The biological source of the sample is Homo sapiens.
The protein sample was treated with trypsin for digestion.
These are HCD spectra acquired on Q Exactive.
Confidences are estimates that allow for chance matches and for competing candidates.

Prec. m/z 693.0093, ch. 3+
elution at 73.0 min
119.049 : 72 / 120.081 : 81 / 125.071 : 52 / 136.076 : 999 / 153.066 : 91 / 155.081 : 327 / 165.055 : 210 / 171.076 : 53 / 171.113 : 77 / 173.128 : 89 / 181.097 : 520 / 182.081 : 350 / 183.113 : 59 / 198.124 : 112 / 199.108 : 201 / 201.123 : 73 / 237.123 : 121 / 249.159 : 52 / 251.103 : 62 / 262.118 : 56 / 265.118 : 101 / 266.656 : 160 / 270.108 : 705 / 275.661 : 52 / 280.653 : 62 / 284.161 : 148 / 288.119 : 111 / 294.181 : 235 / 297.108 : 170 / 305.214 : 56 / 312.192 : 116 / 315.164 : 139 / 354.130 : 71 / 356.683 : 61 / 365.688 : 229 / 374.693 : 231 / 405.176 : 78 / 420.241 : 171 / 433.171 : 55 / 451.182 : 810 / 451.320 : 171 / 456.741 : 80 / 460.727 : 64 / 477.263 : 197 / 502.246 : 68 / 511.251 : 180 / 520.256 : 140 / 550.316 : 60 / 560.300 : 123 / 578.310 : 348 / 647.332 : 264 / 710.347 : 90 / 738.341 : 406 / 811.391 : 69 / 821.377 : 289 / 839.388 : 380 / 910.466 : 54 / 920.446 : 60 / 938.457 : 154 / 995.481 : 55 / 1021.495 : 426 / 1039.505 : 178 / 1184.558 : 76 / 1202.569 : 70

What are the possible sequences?
[+304.2071]-DGTC[+57.0215]TVTYLPTLPGDY
How sure: 0.99

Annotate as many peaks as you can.
136.076,Imm-Y
451.182,y4
270.108,PGD internal
181.097,PT-H2O internal
1021.495,b7-H2O
738.341,b4
839.388,b5
182.081,y1
578.310,b3
155.081,PG internal
821.377,b5-H2O
294.181,LPT-H2O internal
199.108,PT internal
477.263,b2
1039.505,b7
420.241,b1
297.108,y2
938.457,b6
560.300,b3-H2O
237.123,TY-CO internal
312.192,LPT internal
265.118,TY internal
710.347,a4
173.128,TV-CO internal
171.113,PT-CO internal
1184.558,b8-H2O
201.123,TV internal
354.130,y3
1202.569,b8
811.391,a5
550.316,a3
920.446,b6-H2O
183.113,TV-H2O internal
305.214,whole tag
433.171,y4-H2O
910.466,a6

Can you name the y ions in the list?
y1, y2, y3 and y4.